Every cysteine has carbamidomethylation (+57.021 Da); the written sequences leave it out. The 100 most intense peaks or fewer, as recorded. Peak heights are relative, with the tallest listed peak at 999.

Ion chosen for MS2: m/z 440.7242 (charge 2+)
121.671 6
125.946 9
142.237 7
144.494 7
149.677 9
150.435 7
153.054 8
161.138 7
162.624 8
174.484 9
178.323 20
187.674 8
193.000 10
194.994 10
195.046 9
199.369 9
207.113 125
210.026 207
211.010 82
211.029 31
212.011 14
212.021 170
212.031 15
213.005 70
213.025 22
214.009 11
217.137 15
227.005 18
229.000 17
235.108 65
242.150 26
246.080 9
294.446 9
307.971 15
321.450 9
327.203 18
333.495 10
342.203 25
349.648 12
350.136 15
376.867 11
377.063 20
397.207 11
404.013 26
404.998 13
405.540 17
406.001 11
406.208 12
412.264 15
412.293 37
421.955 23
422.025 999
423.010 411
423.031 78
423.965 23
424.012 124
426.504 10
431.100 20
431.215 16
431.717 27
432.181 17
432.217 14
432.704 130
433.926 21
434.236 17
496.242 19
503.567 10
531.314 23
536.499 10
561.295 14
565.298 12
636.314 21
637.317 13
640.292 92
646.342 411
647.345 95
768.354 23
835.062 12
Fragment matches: 531.314 is y5 | 646.342 is y6 +D | 397.207 is y7++ +F | 235.108 is b2 +SF | 350.136 is b3 +D | 207.113 is a2 | 431.717 is parent-H2O++ | 432.217 is parent-H2O++ iso1 | 647.345 is y6 iso1
Sequence: SFDEAALK [probable, 85%]
Modified residues: none; Formula: C39H61N9O14; Calculated mass: 879.4338 Da; Precursor mass error: +0.1 ppm; Bonds covered: 3 of 7; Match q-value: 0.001; Precursor neutral mass: 879.434 Da

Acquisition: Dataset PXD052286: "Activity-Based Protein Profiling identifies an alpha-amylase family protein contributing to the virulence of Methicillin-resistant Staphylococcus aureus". The origin of the sample is Staphylococcus aureus. Protease for the digest: trypsin. MS/MS on LTQ Orbitrap, fragmentation by CID.